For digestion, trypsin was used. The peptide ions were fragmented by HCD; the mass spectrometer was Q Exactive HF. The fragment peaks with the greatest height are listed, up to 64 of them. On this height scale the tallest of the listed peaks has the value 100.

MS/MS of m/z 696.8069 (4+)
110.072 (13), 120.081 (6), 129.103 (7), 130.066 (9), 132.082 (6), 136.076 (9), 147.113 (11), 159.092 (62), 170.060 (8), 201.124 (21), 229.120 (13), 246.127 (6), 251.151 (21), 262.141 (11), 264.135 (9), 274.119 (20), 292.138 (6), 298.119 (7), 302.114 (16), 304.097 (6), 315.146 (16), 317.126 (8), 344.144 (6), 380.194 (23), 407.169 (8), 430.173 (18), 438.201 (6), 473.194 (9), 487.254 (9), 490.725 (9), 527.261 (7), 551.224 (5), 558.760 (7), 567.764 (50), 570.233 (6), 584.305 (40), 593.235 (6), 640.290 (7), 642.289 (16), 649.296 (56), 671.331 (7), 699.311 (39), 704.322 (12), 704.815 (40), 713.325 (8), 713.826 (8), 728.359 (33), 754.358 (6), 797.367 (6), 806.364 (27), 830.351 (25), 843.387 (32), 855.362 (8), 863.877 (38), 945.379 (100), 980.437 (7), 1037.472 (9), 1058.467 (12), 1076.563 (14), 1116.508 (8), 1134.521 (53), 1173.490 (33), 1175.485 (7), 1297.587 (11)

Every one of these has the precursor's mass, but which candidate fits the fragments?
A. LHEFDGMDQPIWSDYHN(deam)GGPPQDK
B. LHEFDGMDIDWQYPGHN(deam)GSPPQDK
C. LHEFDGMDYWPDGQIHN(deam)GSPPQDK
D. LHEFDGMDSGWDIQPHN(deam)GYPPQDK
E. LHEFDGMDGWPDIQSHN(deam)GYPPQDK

Final answer: B, LHEFDGMDIDWQYPGHN(deam)GSPPQDK.

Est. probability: 0.99
Labelled peaks:
  110.072 immonium H
  120.081 immonium F
  129.103 y1-H2O
  136.076 immonium Y
  147.113 y1
  159.092 immonium W
  201.124 internal DI-CO
  229.120 internal DI
  251.151 b2
  262.141 y2
  264.135 b4++
  274.119 internal DW-CO
  302.114 internal DW
  304.097 internal DGM
  315.146 internal WQ
  344.144 internal DID
  380.194 b3
  407.169 internal PGHN(deam)
  430.173 internal DWQ
  438.201 internal PPQD
  473.194 b8++
  487.254 y4
  490.725 y9++
  527.261 b4
  551.224 internal PGHN(deam)GS
  558.760 y11-H2O++
  567.764 y11++
  584.305 y5
  593.235 internal DWQY
  640.290 y12-H2O++
  642.289 b5
  649.296 y12++
  671.331 y6
  699.311 b6
  704.322 y13-H2O++
  704.815 y13-NH3++
  713.325 y13++
  713.826 y13++ isotope
  728.359 y7
  797.367 y14-H2O++
  806.364 y14++
  830.351 b7
  843.387 y8
  855.362 y15-NH3++
  863.877 y15++
  945.379 b8
  980.437 y9
  1037.472 y10
  1058.467 b9
  1116.508 y11-H2O
  1134.521 y11
  1173.490 b10
  1297.587 y12